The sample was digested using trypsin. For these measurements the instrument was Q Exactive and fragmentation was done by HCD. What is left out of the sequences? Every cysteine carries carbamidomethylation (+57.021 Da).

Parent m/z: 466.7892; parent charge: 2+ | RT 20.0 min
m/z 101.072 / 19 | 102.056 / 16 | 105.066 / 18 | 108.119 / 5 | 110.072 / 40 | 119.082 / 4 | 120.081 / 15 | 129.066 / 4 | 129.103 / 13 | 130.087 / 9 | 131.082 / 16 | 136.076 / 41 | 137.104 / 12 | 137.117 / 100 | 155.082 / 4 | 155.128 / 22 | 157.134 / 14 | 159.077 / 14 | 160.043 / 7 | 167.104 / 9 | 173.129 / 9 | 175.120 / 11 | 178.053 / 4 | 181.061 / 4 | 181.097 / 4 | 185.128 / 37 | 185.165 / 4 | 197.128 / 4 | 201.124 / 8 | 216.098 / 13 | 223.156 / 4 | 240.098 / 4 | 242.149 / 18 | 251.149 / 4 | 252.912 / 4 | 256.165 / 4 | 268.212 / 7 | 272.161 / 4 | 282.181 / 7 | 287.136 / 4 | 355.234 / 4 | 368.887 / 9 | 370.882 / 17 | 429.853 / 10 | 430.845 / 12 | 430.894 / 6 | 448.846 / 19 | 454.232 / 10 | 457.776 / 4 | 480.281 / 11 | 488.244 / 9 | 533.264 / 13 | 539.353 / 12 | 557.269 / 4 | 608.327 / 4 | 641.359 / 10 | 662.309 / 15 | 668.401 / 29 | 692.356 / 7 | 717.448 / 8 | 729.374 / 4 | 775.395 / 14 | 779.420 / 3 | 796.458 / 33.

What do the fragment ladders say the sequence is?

Precursor: m/z 466.7892; charge: 2+; neutral mass: 931.564 Da.

Series: y; read from: C-terminus; start: water plus a proton (19.018):
y1 185.128: +166.110 = R(+10.01)
y2 256.165: +71.037 = A
y3 355.234: +99.069 = V
y5 539.353: +184.119 = maybe A + L/I; order not shown
y6 668.401: +129.048 = E
y7 796.458: +128.057 = Q
Step from the final y ion to the whole peptide (MH+): 136.11 = K(+8.01)

These steps get as far as K(+8.01)QE[184.119 Da]VAR(+10.01), leaving the gaps open.

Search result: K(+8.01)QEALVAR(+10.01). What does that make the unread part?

184.119 = AL (calculated 184.121)
Total: 931.557 Da calculated, 931.564 Da from the precursor.

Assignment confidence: very strong
Explained peaks: {"immonium Q": 101.072, "immonium E": 102.056, "y1": 185.128, "y2": 256.165, "y3": 355.234, "y5": 539.353, "y6": 668.401, "y7": 796.458}